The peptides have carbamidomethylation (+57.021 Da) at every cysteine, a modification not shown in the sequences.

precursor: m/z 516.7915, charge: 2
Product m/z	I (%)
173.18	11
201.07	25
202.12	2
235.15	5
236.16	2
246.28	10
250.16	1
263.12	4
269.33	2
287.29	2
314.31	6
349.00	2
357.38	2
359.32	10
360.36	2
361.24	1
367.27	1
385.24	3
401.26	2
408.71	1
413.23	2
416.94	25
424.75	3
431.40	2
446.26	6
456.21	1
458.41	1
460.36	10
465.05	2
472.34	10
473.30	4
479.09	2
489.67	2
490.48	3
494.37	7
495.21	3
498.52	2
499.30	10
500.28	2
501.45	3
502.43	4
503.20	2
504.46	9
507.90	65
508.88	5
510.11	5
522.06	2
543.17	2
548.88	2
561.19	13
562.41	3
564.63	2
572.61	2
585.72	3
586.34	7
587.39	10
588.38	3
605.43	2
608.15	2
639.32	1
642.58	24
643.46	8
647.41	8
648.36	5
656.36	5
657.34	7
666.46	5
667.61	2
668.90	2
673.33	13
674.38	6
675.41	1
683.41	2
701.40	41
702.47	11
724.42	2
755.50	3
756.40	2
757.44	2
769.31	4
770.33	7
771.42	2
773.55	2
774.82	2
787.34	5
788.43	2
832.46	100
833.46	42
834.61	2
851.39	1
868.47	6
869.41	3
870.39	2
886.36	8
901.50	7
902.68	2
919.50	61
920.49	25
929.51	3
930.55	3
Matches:
- ISMNDIIVK - 99%
Molecular formula: C45H81N11O14S; Precursor mass error: -0.1 ppm; Bond coverage: 8 of 8
Peak assignments: a2 (173.18) | b2 (201.07) | y2 (246.28) | y3 (359.32) | y3+i (360.36) | y7^2 (416.94) | b4 (446.26) | y8^2 (460.36) | y4 (472.34) | y4+i (473.30) | precursor-H2O^2 (507.90) | b5-H2O (543.17) | b5 (561.19) | y5 (587.39) | y5+i (588.38) | b6-H2O (656.36) | b6-NH3 (657.34) | y6-H2O (683.41) | y6 (701.40) | y6+i (702.47) | b7-H2O (769.31) | b7-NH3 (770.33) | b7-NH3+i (771.42) | b7 (787.34) | b7+i (788.43) | y7 (832.46) | y7+i (833.46) | b8-H2O (868.47) | b8 (886.36) | y8-H2O (901.50) | y8-H2O+i (902.68) | y8 (919.50) | y8+i (920.49)

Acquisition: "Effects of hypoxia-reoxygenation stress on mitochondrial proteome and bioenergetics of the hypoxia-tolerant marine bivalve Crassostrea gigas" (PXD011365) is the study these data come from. organism=Magallana gigas. Recorded for this sample: material: gill mitochondria; extract: phosphoprotein-enriched mitochondrial proteins. The sample was digested using trypsin. Low-resolution MS/MS; allow 0.5 m/z on fragment masses.